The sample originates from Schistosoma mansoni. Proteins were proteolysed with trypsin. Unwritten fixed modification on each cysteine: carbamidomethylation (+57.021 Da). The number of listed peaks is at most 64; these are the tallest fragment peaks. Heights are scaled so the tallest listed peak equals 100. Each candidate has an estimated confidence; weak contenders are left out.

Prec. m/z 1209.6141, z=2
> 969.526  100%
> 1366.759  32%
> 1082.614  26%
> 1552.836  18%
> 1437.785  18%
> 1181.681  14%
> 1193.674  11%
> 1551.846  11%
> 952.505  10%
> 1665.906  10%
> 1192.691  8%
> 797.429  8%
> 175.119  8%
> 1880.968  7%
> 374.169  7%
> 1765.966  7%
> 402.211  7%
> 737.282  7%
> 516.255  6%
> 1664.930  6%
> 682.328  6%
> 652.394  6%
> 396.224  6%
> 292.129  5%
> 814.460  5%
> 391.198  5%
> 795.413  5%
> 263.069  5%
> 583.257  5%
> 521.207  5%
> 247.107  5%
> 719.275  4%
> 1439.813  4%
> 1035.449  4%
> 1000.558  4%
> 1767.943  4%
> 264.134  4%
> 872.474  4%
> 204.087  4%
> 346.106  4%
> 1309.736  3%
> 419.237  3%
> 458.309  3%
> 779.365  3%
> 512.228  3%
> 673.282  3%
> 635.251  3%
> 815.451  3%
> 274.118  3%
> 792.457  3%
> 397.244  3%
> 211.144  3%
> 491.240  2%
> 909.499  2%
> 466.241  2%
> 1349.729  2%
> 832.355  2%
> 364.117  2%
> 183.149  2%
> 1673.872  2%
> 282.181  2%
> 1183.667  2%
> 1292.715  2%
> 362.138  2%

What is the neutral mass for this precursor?
2417.214 Da, where the mass equals 2 times (m/z − 1.00728).

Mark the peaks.
y1+ +R = 175.12 | y4+ +AVL = 458.31 | y6+ +GH = 652.39 | y7+ +Y = 815.45 | y8+ +G = 872.47 | y9+ +P = 969.53 | y10+ +I = 1082.61 | y11+ +V = 1181.68 | y12+ +Q = 1309.74 | y13+ +G = 1366.76 | y14+ +A = 1437.79 | y15+ +N = 1551.85 | y16+ +L = 1664.93 | y17+ +T = 1765.97 | b2+ +QY = 292.13 | b3+ +V = 391.20 | y9-NH3+ = 952.51 | y12-NH3+ = 1292.72 | y13-NH3+ = 1349.73 | b2-H2O+ = 274.12 | b3-NH3+ = 374.17 | b4-NH3+ = 521.21 | b5-H2O+ = 635.25 | b6-NH3+ = 737.28 | b9-NH3+ = 1035.45 | a2+ = 264.13 | int IP-CO = 183.15 | int IP = 211.14 | int M(ox)D = 263.07 | int M(ox)DT-H2O = 346.11 | int VM(ox)D = 362.14 | int M(ox)DT = 364.12 | int PGYGH = 512.23

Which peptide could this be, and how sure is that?
QYVM(ox)DTLNAGQVIPGYGHAVLR (confidence 99%)

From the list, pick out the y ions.
y1, y4, y6, y7, y8, y9, y10, y11, y12, y13, y14, y15, y16 and y17.